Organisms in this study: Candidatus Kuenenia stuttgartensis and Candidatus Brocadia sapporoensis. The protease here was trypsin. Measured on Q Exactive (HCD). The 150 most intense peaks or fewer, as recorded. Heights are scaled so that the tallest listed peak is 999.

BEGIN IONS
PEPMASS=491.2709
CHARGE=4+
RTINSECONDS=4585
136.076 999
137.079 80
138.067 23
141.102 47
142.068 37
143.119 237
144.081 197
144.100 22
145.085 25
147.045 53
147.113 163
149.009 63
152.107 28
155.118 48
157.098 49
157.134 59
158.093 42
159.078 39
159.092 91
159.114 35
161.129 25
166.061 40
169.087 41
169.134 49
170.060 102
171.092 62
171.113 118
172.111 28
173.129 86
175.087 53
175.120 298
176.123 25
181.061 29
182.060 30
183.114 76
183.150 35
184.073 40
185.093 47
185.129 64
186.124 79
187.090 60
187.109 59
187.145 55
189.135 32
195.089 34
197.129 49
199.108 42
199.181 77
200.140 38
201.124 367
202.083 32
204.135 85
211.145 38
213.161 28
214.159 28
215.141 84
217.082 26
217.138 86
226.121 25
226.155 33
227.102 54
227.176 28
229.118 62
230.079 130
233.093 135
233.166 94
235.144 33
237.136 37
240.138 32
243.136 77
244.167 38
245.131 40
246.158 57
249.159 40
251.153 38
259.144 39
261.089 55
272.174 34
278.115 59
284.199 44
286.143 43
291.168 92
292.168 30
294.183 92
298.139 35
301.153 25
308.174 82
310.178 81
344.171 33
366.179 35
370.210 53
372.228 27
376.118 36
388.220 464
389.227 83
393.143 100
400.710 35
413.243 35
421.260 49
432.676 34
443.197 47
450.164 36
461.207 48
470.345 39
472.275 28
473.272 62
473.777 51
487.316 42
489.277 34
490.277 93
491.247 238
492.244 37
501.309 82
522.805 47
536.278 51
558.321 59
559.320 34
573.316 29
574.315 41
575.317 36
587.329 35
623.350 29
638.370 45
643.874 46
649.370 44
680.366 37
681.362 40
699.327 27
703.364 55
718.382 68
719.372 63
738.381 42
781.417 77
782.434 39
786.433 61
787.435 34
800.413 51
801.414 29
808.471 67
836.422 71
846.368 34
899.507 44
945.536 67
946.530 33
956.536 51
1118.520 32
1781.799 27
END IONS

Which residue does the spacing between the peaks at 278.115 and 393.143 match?
Delta = 115.028; match: aspartate (D) (residue mass 115.027).

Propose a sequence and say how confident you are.
YNDIGILEVHGIHLPSGK
Reliability: 99%

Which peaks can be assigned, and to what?
136.076 is imm. Y; 137.079 is imm. Y 13C; 147.113 is y1+; 186.124 is y2-H2O+; 187.109 is y2-NH3+; 204.135 is y2+; 251.153 is y5++; 261.089 is b2-NH3+; 278.115 is b2+; 284.199 is int. IGI; 286.143 is int. DIG; 291.168 is y3+; 292.168 is y3+ 13C; 308.174 is int. HGI; 366.179 is int. EVH; 370.210 is y4-H2O+; 376.118 is b3-NH3+; 388.220 is y4+; 389.227 is y4+ 13C; 393.143 is b3+; 413.243 is int. GILE; 421.260 is int. GIHL; 473.272 is y9++; 473.777 is y9++ 13C; 501.309 is y5+; 522.805 is y10++; 587.329 is y11++; 638.370 is y6+; 643.874 is y12++; 808.471 is y8+; 945.536 is y9+

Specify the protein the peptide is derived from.
Strongly similar to molecular chaperone DnaK (dnaK_2, A0A2C9CEZ6, Kuenenia stuttgartiensis), residues 485 to 502 (not unique: other genes encoding it, 1).